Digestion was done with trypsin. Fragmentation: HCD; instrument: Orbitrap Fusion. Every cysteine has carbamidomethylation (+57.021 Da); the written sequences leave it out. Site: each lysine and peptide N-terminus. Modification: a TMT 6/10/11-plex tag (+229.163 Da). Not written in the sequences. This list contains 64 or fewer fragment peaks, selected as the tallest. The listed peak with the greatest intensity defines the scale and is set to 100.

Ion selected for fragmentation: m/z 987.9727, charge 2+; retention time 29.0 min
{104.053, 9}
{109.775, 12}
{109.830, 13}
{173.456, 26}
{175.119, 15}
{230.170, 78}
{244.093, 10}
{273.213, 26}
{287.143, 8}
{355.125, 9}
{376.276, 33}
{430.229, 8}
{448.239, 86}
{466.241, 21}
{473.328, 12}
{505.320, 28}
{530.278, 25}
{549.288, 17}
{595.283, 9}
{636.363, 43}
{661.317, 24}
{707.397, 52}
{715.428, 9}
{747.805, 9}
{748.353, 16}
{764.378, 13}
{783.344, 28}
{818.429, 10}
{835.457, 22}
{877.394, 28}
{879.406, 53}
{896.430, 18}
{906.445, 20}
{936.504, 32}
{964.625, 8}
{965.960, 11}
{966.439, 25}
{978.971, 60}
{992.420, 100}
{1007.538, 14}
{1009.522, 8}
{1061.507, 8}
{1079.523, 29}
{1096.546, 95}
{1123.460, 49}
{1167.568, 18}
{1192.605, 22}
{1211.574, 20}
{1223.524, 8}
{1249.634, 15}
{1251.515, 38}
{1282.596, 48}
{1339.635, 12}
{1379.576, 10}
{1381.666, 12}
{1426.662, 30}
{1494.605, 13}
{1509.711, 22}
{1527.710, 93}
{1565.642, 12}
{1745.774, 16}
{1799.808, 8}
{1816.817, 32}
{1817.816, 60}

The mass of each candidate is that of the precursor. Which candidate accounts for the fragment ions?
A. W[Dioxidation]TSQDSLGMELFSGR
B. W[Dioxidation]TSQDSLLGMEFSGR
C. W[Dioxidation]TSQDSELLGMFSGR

Choice B (W[Dioxidation]TSQDSLLGMEFSGR). Ion matches (b and y): 16 for A, 20 for B and 14 for C.

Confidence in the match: 90%
Peak assignments: 104.053 (immonium M) | 175.119 (y1) | 230.170 (cleaved tag) | 244.093 (internal QD) | 448.239 (b1) | 466.241 (y4) | 549.288 (b2) | 595.283 (y5) | 661.317 (y12-H2O 2+) | 764.378 (b4) | 783.344 (y7) | 879.406 (b5) | 896.430 (y8) | 966.439 (b6) | 978.971 (parent-H2O 2+) | 1009.522 (y9) | 1061.507 (b7-H2O) | 1079.523 (b7) | 1096.546 (y10) | 1192.605 (b8) | 1211.574 (y11) | 1249.634 (b9) | 1339.635 (y12) | 1426.662 (y13) | 1509.711 (b11) | 1527.710 (y14)